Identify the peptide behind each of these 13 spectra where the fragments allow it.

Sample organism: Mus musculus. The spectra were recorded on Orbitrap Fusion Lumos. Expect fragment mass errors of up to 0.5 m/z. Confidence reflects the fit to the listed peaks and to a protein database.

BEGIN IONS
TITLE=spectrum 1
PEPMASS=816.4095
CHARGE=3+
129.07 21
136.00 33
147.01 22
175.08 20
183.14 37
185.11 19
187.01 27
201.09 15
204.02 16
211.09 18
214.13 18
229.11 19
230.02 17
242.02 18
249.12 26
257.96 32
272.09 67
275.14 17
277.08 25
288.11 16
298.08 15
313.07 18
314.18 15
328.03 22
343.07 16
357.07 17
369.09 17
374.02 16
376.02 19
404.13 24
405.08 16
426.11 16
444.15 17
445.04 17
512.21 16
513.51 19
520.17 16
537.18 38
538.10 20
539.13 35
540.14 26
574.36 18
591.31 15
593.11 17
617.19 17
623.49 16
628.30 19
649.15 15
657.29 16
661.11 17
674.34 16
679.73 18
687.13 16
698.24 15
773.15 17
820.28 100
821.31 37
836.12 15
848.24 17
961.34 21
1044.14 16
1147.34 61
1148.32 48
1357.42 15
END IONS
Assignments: none made
Proposed peptides: not identified

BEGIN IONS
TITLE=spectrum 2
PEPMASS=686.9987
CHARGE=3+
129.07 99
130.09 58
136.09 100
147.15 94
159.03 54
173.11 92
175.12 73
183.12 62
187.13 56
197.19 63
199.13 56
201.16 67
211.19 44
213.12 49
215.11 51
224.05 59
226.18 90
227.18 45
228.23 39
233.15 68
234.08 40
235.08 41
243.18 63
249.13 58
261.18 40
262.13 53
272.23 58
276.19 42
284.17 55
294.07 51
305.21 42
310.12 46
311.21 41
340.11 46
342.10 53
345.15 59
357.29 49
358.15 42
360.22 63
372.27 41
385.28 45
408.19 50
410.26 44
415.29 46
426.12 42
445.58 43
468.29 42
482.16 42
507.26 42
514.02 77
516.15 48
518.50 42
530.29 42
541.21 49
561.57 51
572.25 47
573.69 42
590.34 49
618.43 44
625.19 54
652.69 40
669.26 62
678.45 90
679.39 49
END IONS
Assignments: none made
Proposed peptides: unknown

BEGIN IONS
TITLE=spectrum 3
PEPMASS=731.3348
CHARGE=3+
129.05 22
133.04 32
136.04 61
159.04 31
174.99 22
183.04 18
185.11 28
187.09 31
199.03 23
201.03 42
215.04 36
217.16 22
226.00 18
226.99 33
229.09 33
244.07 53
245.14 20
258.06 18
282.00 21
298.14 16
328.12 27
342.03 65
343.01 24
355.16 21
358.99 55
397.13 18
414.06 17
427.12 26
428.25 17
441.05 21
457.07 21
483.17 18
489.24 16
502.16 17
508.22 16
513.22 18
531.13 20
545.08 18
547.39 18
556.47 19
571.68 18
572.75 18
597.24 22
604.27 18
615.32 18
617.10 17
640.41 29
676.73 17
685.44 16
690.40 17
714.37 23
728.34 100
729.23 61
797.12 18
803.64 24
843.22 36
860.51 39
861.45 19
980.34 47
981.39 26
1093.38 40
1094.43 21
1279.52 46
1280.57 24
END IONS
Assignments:
174.99  y1+
728.34  y7+
397.13  b4-NH3+
414.06  b4+ or y11+++
729.23  y7+ isotope
Proposed peptides:
  QGLDT(ph)ASEAEPERRGGPEGR [15%]
  RLTDLEIASLSQDPT(ph)ASS(ph)K [15%]
  RLTDLEIASLSQDPT(ph)AS(ph)SK [10%]
  RLTDLEIAS(ph)LSQDPT(ph)ASSK [5%]

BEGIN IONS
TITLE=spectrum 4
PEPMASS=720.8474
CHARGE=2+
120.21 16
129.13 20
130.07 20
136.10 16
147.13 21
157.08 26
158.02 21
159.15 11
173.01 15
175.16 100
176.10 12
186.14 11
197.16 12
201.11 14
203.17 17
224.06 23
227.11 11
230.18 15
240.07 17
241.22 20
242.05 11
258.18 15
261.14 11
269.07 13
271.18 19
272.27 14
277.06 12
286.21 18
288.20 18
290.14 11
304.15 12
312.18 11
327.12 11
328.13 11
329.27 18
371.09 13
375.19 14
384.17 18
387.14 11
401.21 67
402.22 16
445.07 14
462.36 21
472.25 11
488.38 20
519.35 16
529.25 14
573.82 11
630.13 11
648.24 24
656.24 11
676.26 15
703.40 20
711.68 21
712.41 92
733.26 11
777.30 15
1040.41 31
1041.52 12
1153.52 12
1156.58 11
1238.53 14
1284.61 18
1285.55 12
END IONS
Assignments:
175.16  y1+
288.20  y2+
488.38  y4+
286.21  b3+
401.21  b4+
1040.41  b9+
1153.52  b10+
157.08  y1-H2O+
271.18  y2-NH3+
258.18  a3+
402.22  b4+ isotope
1041.52  b9+ isotope
Proposed peptides:
  AVDDST(ph)RQSLIR [60%]
  AVDDS(ph)TRQSLIR [25%]
  AVDDSTRQS(ph)LIR [15%]
Localization is not certain.

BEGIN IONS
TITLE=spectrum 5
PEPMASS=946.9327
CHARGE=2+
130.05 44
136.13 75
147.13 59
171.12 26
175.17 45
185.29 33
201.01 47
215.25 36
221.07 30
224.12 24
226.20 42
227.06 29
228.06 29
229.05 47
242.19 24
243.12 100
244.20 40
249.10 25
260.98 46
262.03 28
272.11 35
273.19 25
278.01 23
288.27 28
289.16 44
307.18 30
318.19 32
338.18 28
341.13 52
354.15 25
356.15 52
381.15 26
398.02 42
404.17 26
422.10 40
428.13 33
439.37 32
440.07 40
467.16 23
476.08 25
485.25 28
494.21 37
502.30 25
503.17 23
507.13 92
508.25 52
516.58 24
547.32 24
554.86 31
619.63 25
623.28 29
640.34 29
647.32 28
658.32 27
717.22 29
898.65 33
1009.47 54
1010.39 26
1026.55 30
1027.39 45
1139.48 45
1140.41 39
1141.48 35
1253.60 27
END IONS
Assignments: none made
Proposed peptides: not identified

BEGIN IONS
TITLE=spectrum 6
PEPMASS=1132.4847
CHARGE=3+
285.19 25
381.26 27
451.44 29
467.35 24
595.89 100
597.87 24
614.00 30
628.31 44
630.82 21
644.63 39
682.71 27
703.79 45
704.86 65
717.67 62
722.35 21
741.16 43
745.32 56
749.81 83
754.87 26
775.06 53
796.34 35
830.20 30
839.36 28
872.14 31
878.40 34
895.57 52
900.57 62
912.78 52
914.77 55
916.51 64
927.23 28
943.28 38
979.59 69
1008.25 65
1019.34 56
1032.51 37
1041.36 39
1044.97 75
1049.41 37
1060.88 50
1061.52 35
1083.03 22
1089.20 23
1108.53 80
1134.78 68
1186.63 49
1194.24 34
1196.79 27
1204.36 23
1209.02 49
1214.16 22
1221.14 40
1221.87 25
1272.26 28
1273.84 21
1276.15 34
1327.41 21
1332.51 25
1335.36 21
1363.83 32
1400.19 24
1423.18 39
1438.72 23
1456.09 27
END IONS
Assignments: none made
Proposed peptides: no peptide assigned

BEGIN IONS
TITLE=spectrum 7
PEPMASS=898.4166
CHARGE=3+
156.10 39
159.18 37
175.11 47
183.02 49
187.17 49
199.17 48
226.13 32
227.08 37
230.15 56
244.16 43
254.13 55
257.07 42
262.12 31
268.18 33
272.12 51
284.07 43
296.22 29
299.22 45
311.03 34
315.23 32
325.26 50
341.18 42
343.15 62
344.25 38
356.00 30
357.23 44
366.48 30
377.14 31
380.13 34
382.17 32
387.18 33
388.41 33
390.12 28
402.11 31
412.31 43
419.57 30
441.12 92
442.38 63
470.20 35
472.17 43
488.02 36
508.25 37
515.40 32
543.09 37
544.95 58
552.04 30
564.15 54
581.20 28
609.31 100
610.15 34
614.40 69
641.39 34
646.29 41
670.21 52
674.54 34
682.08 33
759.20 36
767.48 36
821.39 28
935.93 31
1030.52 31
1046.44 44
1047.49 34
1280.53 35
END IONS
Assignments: none made
Proposed peptides: unidentified

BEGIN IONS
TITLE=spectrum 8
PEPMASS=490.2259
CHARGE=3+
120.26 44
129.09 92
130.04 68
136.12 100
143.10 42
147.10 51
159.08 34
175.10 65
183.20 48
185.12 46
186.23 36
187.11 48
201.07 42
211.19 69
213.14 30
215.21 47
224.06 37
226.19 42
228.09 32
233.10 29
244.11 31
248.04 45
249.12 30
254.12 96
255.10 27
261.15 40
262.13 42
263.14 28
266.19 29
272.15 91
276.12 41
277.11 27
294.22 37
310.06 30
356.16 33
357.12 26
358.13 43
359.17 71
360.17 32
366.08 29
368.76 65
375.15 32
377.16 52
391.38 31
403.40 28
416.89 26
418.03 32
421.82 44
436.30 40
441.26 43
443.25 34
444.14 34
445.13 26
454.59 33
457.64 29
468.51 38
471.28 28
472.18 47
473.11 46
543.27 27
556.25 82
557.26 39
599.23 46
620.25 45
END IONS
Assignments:
175.10  y1+
272.15  y2+
261.15  b2+
233.10  a2+
457.64  prec-H3PO4+++
Proposed peptides:
  Q(deam)MAPAPS(ph)AQPHPR [25%]
  QMAPAPS(ph)AQPHPR picked at isotope +1 [25%]
  GAGSRGGEGT(ph)SLSPR [15%]

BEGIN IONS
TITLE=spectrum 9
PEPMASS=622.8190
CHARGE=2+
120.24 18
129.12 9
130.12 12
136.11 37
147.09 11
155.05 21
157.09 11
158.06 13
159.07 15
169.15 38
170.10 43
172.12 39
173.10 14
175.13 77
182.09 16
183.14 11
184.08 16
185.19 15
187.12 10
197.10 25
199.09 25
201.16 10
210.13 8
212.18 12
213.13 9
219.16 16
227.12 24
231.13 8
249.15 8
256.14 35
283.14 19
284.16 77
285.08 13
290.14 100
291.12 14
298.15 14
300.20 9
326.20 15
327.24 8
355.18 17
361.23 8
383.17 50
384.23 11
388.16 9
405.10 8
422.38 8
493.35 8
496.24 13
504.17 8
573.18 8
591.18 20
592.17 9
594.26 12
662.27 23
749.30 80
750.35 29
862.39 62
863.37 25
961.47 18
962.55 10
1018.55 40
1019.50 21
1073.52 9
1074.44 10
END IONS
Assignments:
175.13  y1+
157.09  y1-H2O+
158.06  y1-NH3+
662.27  y6-H3PO4+
749.30  y7-H3PO4+
862.39  y8-H3PO4+
129.12  a1+
750.35  y7-H3PO4+ isotope
863.37  y8-H3PO4+ isotope
Proposed peptides:
  RQLSAPHVT(ph)R [95%]
Calculated mass: 1243.6187 Da; Error: +3.8 ppm; Bond coverage: 1 of 9

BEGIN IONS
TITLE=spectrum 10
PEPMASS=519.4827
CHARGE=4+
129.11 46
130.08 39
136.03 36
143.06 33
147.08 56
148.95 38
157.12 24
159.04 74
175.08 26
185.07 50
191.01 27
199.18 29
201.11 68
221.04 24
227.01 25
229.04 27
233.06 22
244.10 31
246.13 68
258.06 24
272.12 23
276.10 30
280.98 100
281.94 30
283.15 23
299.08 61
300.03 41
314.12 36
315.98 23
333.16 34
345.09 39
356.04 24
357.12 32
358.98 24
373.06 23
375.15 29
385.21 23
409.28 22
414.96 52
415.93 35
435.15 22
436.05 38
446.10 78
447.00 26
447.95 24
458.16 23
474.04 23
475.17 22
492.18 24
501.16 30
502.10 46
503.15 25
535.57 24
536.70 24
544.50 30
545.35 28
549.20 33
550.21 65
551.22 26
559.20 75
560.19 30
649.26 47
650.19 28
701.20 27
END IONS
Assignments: none made
Proposed peptides: not identified

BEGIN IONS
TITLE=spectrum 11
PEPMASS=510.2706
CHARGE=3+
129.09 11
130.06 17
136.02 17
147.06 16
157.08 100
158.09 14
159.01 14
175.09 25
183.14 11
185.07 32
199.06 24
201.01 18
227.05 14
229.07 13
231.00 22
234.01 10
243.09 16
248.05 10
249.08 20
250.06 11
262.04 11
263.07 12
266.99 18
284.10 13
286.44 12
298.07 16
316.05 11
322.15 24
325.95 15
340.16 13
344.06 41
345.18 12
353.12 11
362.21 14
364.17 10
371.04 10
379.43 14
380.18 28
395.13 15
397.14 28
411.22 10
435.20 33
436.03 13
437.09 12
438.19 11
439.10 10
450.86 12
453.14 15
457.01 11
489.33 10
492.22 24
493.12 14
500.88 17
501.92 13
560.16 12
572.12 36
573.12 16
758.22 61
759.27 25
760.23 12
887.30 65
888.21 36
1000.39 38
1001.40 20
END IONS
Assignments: none made
Proposed peptides: not identified

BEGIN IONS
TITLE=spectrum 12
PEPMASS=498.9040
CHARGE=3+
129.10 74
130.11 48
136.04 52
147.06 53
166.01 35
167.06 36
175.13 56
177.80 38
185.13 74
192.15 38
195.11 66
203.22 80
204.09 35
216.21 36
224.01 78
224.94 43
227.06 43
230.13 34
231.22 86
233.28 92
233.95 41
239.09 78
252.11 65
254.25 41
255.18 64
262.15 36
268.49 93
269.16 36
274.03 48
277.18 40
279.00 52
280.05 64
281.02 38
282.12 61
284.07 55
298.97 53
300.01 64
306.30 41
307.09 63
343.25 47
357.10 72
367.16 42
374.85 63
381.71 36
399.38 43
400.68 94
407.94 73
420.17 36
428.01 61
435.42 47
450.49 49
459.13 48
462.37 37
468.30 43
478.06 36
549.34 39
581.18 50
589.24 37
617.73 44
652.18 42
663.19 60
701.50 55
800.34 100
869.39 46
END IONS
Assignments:
175.13  y1+
800.34  y8+
400.68  y8++
Proposed peptides:
  AVPELGAGSVSGT(ph)GGR [25%]
  AVPELGAGSVS(ph)GTGGR [15%]
  AVPELGAGS(ph)VSGTGGR [10%]
Localization is not certain.

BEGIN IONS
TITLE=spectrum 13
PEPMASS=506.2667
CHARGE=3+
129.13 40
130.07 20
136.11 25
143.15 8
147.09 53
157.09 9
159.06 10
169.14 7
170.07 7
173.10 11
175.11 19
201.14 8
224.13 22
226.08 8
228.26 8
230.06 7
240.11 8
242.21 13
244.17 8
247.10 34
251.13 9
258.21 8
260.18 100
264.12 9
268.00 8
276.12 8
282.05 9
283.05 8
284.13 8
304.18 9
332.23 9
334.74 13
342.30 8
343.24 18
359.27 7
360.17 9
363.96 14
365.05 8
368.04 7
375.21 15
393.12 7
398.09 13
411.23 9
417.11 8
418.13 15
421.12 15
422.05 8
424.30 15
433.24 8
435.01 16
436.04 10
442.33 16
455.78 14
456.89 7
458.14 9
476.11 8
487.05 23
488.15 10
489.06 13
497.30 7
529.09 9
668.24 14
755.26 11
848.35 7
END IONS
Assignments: none made
Proposed peptides: no peptide assigned